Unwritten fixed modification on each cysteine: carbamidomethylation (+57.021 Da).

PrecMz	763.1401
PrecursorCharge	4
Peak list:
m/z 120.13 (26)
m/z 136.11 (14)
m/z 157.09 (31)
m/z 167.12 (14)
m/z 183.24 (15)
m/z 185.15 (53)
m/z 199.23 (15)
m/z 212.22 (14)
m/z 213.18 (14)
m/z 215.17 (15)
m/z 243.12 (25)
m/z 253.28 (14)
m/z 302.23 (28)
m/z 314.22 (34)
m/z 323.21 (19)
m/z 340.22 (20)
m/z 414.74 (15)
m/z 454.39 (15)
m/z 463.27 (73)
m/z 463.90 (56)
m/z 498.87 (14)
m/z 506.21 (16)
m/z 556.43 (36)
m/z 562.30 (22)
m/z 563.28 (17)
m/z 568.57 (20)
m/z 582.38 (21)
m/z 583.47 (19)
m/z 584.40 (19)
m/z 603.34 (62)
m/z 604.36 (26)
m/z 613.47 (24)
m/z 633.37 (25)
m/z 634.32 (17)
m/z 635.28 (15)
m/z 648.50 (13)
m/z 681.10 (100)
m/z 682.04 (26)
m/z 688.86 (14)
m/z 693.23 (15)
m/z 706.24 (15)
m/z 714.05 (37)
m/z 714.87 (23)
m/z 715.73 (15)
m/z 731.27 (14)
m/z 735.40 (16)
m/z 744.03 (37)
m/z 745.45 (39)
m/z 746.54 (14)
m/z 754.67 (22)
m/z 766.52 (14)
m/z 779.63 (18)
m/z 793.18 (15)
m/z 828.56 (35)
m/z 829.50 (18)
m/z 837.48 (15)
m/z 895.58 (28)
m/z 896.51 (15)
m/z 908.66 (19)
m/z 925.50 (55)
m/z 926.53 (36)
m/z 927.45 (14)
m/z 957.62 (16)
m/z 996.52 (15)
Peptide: ALELEPLELEGSLAGS[Phospho]PPGLAPPQPPPHR
Est. probability: 98%
Other candidates: n/a
Mass error: -0.3 ppm
Matched intensity: 49%
Cleavages seen: 12 of 28
Taxon: Homo sapiens
Stretches of unproven order: A1-L2, L4-E5, P6-L7, L9-A14, G15-S16, P17-L20, P23-Q24, P26-R29
Annotation:
ion	m/z
y_4	506.21
y_5	603.34
y_5++	302.23
y_7++	414.74
y_8	925.50
y_8++	463.27
y_9	996.52
y_9++	498.87
y_13++	681.10
y_15++	793.18
b_2	185.15
b_3	314.22
b_5	556.43
b_7	766.52
b_8	895.58
y_15-H3PO4++	744.03
y_16-H3PO4++	779.63
b_2-H2O	167.12
a_2 or y_1-H2O	157.09
y_7 or y_16++	828.56
y_5 isotope	604.36
b_8 isotope	896.51
y_8 isotope	926.53

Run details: The biological source of the sample is Homo sapiens. Conditions of this sample: material: fresh frozen brain tissue; clinical group: normal brain. Note that the instrument was Orbitrap Fusion Lumos. Fragment m/z values are accurate only to about 0.5.